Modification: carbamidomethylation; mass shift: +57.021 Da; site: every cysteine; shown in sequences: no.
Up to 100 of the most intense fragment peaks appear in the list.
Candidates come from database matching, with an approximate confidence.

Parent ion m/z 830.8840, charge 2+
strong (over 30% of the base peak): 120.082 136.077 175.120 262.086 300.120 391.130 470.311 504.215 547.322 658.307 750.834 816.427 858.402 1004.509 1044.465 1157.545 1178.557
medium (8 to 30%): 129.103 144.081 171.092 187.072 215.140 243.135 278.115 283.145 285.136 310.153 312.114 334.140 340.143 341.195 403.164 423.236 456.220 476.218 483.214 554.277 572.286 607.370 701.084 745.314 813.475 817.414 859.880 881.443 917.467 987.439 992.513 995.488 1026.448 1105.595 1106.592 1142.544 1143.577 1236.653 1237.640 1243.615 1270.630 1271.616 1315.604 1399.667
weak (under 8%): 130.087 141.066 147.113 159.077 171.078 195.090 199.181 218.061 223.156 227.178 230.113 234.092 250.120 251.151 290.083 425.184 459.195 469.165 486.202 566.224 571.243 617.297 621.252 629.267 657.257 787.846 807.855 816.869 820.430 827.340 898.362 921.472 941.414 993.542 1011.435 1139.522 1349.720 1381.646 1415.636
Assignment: TCEILGELSSDDGHK (confidence 99%)
Explained intensity: 33%; Bond coverage: 11 of 14; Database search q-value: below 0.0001; Observed mass: 1659.753 Da; Residues whose order the peaks leave open: T1-C2, G13-H14
Fragment assignments: 147.113 is y1, 341.195 is y3, 456.220 is y4, 571.243 is y5, 745.314 is y7, 858.402 is y8, 987.439 is y9, 1044.465 is y10, 1157.545 is y11, 1270.630 is y12, 1399.667 is y13, 262.086 is b2, 391.130 is b3, 504.215 is b4, 617.297 is b5, 129.103 is y1-H2O, 130.087 is y1-NH3, 1026.448 is y10-H2O, 1139.522 is y11-H2O, 1381.646 is y13-H2O, 486.202 is b4-H2O, 234.092 is a2, 476.218 is a4, 403.164 is int. CEI

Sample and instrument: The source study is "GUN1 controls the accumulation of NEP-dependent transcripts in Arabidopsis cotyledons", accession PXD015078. Sample species: Arabidopsis thaliana. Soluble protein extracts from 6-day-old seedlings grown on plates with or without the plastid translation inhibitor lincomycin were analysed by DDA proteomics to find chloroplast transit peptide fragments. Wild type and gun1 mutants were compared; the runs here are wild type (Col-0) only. Sample conditions: strain: Col-0; genotype: wild type; material: seedlings (cotyledons); treatment: lincomycin; time: 6 days after sowing; extract: soluble protein fraction. Digestion of the proteins employed trypsin. Tandem mass spectra were obtained on Q Exactive.